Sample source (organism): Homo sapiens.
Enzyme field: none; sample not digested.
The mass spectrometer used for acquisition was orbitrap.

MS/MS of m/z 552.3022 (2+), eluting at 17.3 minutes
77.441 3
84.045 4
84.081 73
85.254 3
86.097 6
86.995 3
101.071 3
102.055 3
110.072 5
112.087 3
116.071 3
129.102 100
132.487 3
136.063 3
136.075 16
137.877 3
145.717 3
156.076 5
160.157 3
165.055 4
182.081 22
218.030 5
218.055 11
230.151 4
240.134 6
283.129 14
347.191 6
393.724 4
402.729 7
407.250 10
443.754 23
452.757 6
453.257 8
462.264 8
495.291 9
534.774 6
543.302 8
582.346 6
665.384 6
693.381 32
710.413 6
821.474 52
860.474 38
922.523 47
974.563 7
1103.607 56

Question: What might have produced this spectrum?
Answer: RIHTGQKTY
Match confidence: good

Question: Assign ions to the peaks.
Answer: {"immonium K-NH3": 84.081, "b7": 821.474, "b8": 922.523, "b6": 693.381, "y1": 182.081, "immonium Y": 136.075, "y2": 283.129, "b3": 407.250, "b8-NH3^2+": 453.257, "precursor-H2O^2+": 543.302, "b7-NH3^2+": 402.729, "a6": 665.384, "b8-H2O^2+": 452.757, "immonium L/I": 86.097, "b6^2+": 347.191, "immonium H": 110.072, "immonium Q-NH3": 84.045, "immonium Q": 101.071, "immonium R-NH3": 112.087}

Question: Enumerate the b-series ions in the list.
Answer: b3, b6, b7 and b8.